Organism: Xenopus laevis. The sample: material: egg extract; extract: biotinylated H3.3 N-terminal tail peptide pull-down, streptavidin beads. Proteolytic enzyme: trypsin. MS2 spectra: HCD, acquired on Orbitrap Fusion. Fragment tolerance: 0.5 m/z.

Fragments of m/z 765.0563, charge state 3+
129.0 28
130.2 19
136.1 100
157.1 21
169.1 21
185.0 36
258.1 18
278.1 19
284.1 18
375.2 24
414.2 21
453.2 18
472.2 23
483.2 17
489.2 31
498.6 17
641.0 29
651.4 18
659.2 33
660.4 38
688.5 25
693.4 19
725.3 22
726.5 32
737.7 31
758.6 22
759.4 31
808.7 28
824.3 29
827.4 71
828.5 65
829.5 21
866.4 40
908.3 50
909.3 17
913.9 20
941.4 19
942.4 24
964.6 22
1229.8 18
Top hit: ALAETGISVPSYYNPAAVNPMK
P(correct): 90%
Other candidates: none
Mods: none
Theoretical neutral mass: 2292.1460 Da
Error: +0.5 ppm
Share of listed intensity explained: 40%
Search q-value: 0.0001
Assignments: 129.0 (y1-H2O); 136.1 (imm. Y); 157.1 (a2); 185.0 (b2); 278.1 (y2); 375.2 (y3); 414.2 (y8++); 472.2 (y4-NH3); 489.2 (y4); 659.2 (y6); 726.5 (y13++); 827.4 (y8); 941.4 (y9)